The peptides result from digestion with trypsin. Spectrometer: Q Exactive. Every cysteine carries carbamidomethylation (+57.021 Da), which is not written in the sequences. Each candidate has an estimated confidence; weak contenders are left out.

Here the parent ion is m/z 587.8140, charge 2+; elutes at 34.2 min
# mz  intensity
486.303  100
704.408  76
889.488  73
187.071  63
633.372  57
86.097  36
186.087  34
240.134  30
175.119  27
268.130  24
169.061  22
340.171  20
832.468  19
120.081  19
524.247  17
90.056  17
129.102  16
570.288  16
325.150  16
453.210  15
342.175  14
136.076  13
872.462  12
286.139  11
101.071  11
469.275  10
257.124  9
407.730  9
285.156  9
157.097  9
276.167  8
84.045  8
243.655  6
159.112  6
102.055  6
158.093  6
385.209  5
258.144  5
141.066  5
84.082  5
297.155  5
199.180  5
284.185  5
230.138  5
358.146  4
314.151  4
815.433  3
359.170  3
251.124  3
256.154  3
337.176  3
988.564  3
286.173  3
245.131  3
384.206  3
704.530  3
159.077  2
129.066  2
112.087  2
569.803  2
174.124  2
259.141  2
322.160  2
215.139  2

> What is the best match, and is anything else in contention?
EGVGQAFPLTR
Certainty: almost certain

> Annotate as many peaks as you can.
immonium E-H2O	84.05
immonium L/I	86.10
immonium Q	101.07
a1	102.06
immonium R-NH3	112.09
immonium F	120.08
internal-GV-CO	129.10
internal-GV	157.10
y1-NH3	158.09
a2	159.08
b2-H2O	169.06
y1	175.12
internal-GQ	186.09
b2	187.07
internal-LT	215.14
internal-FP	245.13
internal-GQA	257.12
a3	258.14
y2-NH3	259.14
b3-H2O	268.13
y2	276.17
internal-VGQ	285.16
b3	286.14
b4-H2O	325.15
internal-GVGQ	342.18
y7-H2O^2	407.73
b5-H2O	453.21
y4-NH3	469.28
y4	486.30
b6-H2O	524.25
y5	633.37
y6	704.41
y7	832.47
y8-NH3	872.46
y8	889.49
y9	988.56

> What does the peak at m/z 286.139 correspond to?
The m/z 286.139 peak is b3, meaning the first 3 residues (EGV), charge 1+.

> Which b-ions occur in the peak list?
b2 and b3.